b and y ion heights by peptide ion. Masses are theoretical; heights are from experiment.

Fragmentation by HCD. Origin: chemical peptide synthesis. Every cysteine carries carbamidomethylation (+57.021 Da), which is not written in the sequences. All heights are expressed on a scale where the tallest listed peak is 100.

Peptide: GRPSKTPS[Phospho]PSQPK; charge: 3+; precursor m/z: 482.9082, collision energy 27
[147.113, 7] [y1]; [214.130, 13] [b2]; [244.166, 36] [y2]; [314.182, 20] [b6++]
[372.224, 6] [y3]; [410.684, 95] [y7++]; [446.208, 20] [b8++]; [461.208, 13] [y8++]
[526.310, 39] [b5]; [556.309, 100] [y5]; [602.280, 22] [b11++]; [627.357, 46] [b6]
[820.360, 9] [y7]

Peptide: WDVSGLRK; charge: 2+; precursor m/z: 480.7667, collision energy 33
[147.113, 20] [y1]; [280.679, 3] [y5++]; [302.114, 50] [b2]; [303.214, 2] [y2]
[330.214, 6] [y6++]; [387.727, 5] [y7++]; [401.182, 4] [b3]; [416.298, 2] [y3]
[473.319, 23] [y4]; [560.352, 91] [y5]; [659.420, 96] [y6]; [774.447, 100] [y7]
[814.421, 3] [b7]

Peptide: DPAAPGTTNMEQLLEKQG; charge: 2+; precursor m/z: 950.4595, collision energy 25
[204.098, 3] [y2]; [213.087, 6] [b2]; [284.124, 51] [b3]; [332.193, 9] [y3]
[355.161, 65] [b4]; [452.214, 3] [b5]; [461.235, 7] [y4]; [509.235, 1] [b6]
[574.320, 6] [y5]; [610.283, 2] [b7]; [687.404, 3] [y6]; [711.331, 1] [b8]
[773.383, 100] [y14++]; [808.901, 22] [y15++]; [815.462, 2] [y7]; [844.420, 2] [y16++]
[892.946, 5] [y17++]; [912.943, 6] [b17++]; [944.505, 2] [y8]; [956.414, 1] [b10]
[1075.545, 1] [y9]; [1189.588, 2] [y10]; [1213.515, 1] [b12]; [1290.636, 3] [y11]
[1326.599, 2] [b13]; [1391.683, 2] [y12]; [1439.683, 2] [b14]; [1448.705, 2] [y13]
[1545.758, 21] [y14]

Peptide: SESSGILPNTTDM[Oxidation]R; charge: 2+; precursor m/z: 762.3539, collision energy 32
[175.119, 3] [y1]; [217.082, 18] [b2]; [304.114, 8] [b3]; [322.154, 20] [y2]
[425.690, 8] [y7++]; [437.181, 2] [y3]; [448.167, 9] [b5]; [482.232, 3] [y8++]
[538.229, 3] [y4]; [561.251, 10] [b6]; [639.277, 3] [y5]; [674.336, 3] [b7]
[753.320, 5] [y6]; [850.372, 100] [y7]; [963.456, 37] [y8]; [1076.541, 5] [y9]
[1133.562, 7] [y10]; [1220.594, 3] [y11]; [1307.626, 4] [y12]